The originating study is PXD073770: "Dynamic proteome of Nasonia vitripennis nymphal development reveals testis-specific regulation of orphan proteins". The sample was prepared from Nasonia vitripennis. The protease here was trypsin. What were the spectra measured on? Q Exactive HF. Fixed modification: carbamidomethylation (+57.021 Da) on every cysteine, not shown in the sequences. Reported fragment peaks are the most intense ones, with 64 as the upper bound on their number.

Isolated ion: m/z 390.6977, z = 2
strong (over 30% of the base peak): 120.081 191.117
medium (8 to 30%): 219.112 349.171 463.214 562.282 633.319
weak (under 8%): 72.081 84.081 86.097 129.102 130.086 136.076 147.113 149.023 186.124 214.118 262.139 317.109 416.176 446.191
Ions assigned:
| m/z | ion |
|---|---|
| 147.113 | y1 |
| 262.139 | y2 |
| 349.171 | y3 |
| 463.214 | y4 |
| 562.282 | y5 |
| 633.319 | y6 |
| 219.112 | b2 |
| 129.102 | y1-H2O |
| 130.086 | y1-NH3 |
| 446.191 | y4-NH3 |
| 191.117 | a2 |
| 186.124 | int(VN-CO) |
| 214.118 | int(VN) |
| 317.109 | int(NSD) |
| 416.176 | int(VNSD) |
| 72.081 | immonium V |
| 84.081 | immonium K-NH3 |
| 120.081 | immonium F |
Candidate peptides:
- FAVNSDK, probability 99%
PTMs: none; Theoretical neutral mass: 779.3814 Da; Error: -0.7 ppm; Cleavages seen: 6 of 6; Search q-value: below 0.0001; Observed mass: 779.381 Da